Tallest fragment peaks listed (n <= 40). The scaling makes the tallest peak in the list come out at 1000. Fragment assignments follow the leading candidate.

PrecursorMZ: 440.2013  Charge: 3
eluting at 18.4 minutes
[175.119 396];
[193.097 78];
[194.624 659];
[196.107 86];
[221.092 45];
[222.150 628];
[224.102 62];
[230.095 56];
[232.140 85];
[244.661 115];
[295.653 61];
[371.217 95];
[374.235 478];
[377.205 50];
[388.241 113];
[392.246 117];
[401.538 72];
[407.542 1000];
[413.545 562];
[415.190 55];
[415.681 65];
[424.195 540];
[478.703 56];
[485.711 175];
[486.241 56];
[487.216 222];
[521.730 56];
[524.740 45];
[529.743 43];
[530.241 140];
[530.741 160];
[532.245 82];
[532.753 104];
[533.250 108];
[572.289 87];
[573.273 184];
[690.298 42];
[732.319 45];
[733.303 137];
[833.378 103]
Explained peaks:
m/z 175.119: y_1
m/z 388.241: y_3
m/z 194.624: y_3(2+)
m/z 295.653: y_5(2+)
m/z 424.195: y_7(2+)
m/z 371.217: y_3-NH3
m/z 486.241: y_4-NH3
m/z 572.289: y_5-H2O
m/z 573.273: y_5-NH3
m/z 732.319: y_6-H2O
m/z 733.303: y_6-NH3
m/z 415.190: y_7-H2O(2+)
m/z 415.681: y_7-NH3(2+)
m/z 833.378: b_5-H3PO4
m/z 407.542: prec-H3PO4(3+)
Best match: [+304.2071]-S[+79.9663]PC[+57.0215]SDGRR
Certainty: 99%
Calculated mass: 1317.5821 Da | Precursor error: -0.1 ppm | Bonds covered: 4 of 7 | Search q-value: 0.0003 | From protein: IQ domain-containing protein E (IQCE, Q6IPM2) | Protein's organism: Homo sapiens | Precursor neutral mass: 1317.582 Da

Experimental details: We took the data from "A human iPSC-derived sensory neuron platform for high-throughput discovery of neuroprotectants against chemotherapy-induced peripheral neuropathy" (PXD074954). In terms of species, the sample is from Homo sapiens. Recorded for this sample: run type: fraction series; extract: Fe-NTA phosphopeptide enrichment; fraction: 7. Enzyme used for proteolysis: trypsin. Data were collected with HCD fragmentation on Orbitrap Ascend.